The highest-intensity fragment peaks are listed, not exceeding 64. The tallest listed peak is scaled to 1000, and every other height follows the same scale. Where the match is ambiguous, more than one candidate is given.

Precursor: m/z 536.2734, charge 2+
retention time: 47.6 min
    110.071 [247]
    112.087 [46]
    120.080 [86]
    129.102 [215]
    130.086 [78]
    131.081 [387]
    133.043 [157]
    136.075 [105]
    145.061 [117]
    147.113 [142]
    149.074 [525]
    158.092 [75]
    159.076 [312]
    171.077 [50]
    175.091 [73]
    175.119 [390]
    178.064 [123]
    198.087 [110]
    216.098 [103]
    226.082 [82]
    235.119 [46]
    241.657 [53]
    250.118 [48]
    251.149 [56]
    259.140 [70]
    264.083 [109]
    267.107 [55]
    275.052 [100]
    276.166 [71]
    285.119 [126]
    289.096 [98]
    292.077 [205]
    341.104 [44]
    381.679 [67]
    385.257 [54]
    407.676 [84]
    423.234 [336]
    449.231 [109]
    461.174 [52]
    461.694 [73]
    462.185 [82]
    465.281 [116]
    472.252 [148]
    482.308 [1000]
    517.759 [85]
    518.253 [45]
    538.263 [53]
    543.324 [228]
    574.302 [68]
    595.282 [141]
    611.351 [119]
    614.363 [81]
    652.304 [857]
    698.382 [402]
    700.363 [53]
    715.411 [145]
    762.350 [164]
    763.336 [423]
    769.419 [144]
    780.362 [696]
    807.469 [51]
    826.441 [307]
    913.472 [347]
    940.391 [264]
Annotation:
175.119: y(1) +R
385.257: y(3) +PL
482.308: y(4) +P
611.351: y(5) +E
698.382: y(6) +S
769.419: y(7) +A
826.441: y(8) +G
913.472: y(9) +S
159.076: b(2) +SA
158.092: y(1)-NH3
465.281: y(4)-NH3
285.119: b(4)-H2O
131.081: a(2)
198.087: ASG-H2O internal
216.098: ASG internal
112.087: immonium R-NH3
ID: SASGASEPPLR, 0.99
Modified residues: none
Molecular formula: C44H74N14O17
Mass error: -3.2 ppm
Cleavages seen: 8 of 10
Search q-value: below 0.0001
Source protein: UPF0488 protein C8orf33 homolog (Q3U6N9)
Position in protein: 31-41
Neutral mass: 1070.532 Da
Order not fixed by the main ion series: S1-A2, P9-L10

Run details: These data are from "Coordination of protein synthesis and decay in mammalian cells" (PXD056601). Biological source: Mus musculus. Proteolysis: trypsin. Tandem mass spectra were obtained on Orbitrap Exploris 480 by means of HCD fragmentation.